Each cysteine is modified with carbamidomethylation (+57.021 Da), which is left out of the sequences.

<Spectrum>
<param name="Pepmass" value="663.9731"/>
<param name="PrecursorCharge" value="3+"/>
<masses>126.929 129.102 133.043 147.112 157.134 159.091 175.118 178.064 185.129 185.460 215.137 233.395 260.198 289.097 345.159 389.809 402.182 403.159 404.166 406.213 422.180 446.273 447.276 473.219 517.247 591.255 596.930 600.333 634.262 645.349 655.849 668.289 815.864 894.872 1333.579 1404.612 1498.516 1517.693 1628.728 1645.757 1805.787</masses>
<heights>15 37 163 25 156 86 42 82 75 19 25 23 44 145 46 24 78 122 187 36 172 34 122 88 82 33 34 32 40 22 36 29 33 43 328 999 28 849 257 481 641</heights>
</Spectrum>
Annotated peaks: 175.12 = y1 | 422.18 = y3 | 634.26 = y5 | 1333.58 = y11 | 1404.61 = y12 | 1517.69 = y13 | 1645.76 = y14 | 1805.79 = y15 | 185.13 = b2 | 345.16 = b3 | 473.22 = b4 | 1628.73 = y14-17 | 157.13 = a2 | 289.10 = CQ internal | 402.18 = LCQ internal | 133.04 = imm. C(cam)
Match: ALCQLACQTGPRPDSCR
Posterior probability: 99%
Formula: C78H132N28O27S3
Monoisotopic mass: 1988.8979 Da
Precursor error: -0.2 ppm
Explained intensity: 78%
Backbone bonds with an ion: 8 of 16
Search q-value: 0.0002
Protein's organism: Trichoplusia ni
Stretches of unproven order: A1-L2, C7-R12, P13-D14, S15-C16

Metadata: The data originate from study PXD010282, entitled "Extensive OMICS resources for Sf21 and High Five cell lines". Species in the dataset: Spodoptera frugiperda and Trichoplusia ni. Experimental condition: strain: High Five; material: cells; extract: tryptic peptides, high pH reversed-phase prefractionated; method: MaxQuant Andromeda peak list, HCD FTMS. Protease: trypsin. The peak lists were processed by MaxQuant, which moves fragments of known charge to their 1+ m/z.